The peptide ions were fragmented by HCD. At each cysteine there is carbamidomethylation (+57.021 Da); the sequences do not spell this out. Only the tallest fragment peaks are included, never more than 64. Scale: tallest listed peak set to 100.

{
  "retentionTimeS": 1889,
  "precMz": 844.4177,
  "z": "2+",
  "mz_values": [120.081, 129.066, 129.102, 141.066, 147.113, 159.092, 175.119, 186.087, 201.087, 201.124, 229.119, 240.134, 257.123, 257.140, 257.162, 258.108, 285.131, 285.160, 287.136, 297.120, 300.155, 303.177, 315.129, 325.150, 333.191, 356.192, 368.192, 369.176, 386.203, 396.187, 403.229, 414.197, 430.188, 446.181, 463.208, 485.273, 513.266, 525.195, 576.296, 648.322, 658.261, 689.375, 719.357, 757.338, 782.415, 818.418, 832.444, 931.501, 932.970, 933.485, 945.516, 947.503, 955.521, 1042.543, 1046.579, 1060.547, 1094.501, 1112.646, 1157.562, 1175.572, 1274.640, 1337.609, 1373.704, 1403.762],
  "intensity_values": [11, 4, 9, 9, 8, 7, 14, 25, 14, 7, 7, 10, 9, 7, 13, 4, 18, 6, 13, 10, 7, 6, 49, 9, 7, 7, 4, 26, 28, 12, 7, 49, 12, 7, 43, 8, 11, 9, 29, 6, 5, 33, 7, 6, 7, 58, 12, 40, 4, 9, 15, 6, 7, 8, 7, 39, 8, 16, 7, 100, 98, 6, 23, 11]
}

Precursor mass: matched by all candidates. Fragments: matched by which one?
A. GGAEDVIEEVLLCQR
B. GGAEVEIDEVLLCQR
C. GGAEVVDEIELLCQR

GGAEVVDEIELLCQR (C).

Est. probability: 0.99
Fragment matches:
ion	m/z
y9	1175.57
y10	1274.64
y6	818.42
b4	315.13
b5	414.20
y3	463.21
y7	931.50
y8	1060.55
y5	689.38
y4	576.30
a5	386.20
b3	186.09
y11	1373.70
int. AE	201.09
y1	175.12
a4	287.14
b5-H2O	396.19
b6	513.27
b4-H2O	297.12
a6	485.27
y8-H2O	1042.54
int. EV-CO	201.12
int. AEV	300.16
y3-NH3	446.18
int. EV	229.12
y9-H2O	1157.56
y2	303.18
b8	757.34
int. GAE	258.11
int. GA	129.07